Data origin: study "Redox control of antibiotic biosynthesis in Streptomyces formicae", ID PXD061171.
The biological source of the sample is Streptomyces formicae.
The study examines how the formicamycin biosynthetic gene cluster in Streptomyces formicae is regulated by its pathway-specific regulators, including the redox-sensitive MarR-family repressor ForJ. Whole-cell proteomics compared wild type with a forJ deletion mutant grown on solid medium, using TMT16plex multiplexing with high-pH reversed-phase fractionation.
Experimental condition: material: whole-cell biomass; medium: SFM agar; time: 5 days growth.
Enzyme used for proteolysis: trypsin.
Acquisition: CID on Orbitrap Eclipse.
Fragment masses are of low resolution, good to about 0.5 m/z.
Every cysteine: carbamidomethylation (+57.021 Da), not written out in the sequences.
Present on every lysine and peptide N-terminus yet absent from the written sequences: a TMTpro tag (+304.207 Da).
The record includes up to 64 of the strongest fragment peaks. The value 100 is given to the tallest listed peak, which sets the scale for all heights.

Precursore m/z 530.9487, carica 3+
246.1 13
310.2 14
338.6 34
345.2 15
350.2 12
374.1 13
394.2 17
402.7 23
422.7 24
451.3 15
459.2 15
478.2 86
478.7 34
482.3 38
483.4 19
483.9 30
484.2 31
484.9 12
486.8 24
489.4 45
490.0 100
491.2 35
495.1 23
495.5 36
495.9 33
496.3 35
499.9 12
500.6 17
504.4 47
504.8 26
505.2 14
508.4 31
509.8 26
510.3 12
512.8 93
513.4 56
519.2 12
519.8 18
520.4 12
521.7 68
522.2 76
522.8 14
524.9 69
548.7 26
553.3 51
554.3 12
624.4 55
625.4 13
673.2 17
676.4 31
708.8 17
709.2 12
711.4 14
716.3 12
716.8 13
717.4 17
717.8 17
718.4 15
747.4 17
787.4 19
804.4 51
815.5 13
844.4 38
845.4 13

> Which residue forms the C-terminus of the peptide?
Residue: arginine (R).

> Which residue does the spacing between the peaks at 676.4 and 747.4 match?
Measured gap 71.0 versus residue mass 71.0: a match to alanine (A).

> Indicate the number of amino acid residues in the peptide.
The peptide is 13 residues long.

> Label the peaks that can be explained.
246.1  y2 +AR
345.2  y3 +V
482.3  y4 +H
553.3  y5 +A
624.4  y6 +A
787.4  y7 +Y
844.4  y8 +G
422.7  y8++
486.8  y10++ +GA
676.4  b4
747.4  b5 +A
804.4  b6 +G
402.7  b6++
484.2  b7++ +Y
519.8  b8++ +A
708.8  b12++
524.9  precursor-H2O+++
554.3  y5 isotope
625.4  y6 isotope
845.4  y8 isotope

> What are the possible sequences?
#1 ADQGAGYAAHVAR	99%